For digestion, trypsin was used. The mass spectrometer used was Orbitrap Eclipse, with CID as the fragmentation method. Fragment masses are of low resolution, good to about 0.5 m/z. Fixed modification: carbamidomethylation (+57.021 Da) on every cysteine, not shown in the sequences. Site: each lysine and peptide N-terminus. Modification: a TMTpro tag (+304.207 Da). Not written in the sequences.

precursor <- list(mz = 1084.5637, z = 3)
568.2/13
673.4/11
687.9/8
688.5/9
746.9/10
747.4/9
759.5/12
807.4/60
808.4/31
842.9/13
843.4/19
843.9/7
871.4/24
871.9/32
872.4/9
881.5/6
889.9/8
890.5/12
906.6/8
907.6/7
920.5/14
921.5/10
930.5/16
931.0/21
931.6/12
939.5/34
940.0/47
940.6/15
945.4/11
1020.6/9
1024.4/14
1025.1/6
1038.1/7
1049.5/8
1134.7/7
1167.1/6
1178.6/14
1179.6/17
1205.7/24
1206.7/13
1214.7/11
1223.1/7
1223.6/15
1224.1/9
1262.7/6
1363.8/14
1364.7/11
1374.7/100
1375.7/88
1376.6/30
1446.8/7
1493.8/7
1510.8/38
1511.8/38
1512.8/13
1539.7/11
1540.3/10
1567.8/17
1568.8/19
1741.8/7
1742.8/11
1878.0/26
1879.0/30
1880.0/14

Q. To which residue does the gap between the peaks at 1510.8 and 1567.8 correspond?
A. The residue mass of glycine (G) is 57.0, which matches the gap of 57.0.

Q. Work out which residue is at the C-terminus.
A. Arginine [R].

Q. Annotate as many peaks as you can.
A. y11 at 1374.7; y11 isotope at 1375.7; y6 at 807.4; b11 at 1510.8; b11 isotope at 1511.8; b16++ at 939.5; y16++ at 871.9; y6 isotope at 808.4; b16 isotope at 1879.0; b16 at 1878.0; b8 at 1205.7; y15++ at 843.4; b12 isotope at 1568.8; b12 at 1567.8; b21++ at 1223.6; y19++ at 1024.4; y7 at 920.5; y9 at 1178.6; b10 at 1363.8; b8 isotope at 1206.7; b15++ at 890.5; b4 at 759.5; y17++ at 945.4; b10 isotope at 1364.7; y7 isotope at 921.5; b6 at 1020.6; y11++ at 687.9; b5 at 906.6; y8 at 1049.5; b7 at 1134.7; b11-NH3 at 1493.8; y16 at 1741.8; b20++ at 1167.1; b9 at 1262.7

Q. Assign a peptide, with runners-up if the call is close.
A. LDLLFNNAGTFGPGGVPVEELPYDAWR 99%

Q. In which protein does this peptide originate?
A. Putative oxidoreductase (KY5_2289, A0A291Q748), residues 87 to 113.

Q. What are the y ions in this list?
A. y6, y7, y8, y9, y11, y15, y16, y17 and y19.

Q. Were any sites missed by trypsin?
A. No missed sites.

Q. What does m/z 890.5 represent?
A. The annotation at m/z 890.5 is b15++, which stands for the first 15 residues (LDLLFNNAGTFGPGG), charge 2+.